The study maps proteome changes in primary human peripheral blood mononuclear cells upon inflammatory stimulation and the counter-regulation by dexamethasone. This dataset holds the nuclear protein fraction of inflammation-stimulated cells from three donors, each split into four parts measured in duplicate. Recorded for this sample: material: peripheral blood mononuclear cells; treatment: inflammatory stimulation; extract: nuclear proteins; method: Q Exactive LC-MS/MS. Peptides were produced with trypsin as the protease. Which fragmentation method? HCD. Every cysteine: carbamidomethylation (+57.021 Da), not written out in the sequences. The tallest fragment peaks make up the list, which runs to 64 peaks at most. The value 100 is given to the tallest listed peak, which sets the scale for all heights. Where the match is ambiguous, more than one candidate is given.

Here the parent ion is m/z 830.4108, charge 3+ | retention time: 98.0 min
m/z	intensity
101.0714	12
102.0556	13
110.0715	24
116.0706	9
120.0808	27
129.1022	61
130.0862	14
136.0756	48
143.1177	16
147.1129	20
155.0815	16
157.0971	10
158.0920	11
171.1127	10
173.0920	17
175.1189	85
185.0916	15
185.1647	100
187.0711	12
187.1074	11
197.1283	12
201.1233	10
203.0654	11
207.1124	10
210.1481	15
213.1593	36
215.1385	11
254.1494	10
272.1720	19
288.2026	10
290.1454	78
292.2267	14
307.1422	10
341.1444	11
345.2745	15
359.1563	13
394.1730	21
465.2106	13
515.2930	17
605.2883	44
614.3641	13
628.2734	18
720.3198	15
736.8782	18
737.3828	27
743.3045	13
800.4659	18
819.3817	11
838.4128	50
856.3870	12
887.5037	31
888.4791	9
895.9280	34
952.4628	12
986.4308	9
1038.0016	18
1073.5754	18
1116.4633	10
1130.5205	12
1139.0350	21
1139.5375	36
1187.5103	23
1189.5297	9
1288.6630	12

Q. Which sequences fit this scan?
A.
* LVSDGNIN[+0.9840]SDRIQEKVDSIDDR - 0.99

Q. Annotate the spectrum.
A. 185.1647 = a2, 175.1189 = y1, 290.1454 = y2, 838.4128 = y14^2, 605.2883 = y5, 1139.5375 = y20^2 isotope, 213.1593 = b2, 895.9280 = y15^2, 737.3828 = y12^2, 1139.0350 = y20^2, 1038.0016 = y18^2, 720.3198 = y6, 359.1563 = int. VSDG, 102.0556 = E immonium, 101.0714 = Q immonium, 1130.5205 = y20-17^2, 952.4628 = y16^2, 819.3817 = y7, 187.1074 = int. VS, 203.0654 = int. SD, 158.0920 = y1-17, 201.1233 = int. SI

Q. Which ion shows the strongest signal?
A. The annotation at m/z 185.1647 is a2, which stands for the first 2 residues (LV), charge 1+, minus CO.

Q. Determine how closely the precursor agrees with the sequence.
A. The theoretical m/z is 830.4087, which gives an error of +2.6 ppm.

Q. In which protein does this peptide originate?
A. Spectrin beta chain, non-erythrocytic 1 (SPTBN1, Q01082), residues 1235 to 1256.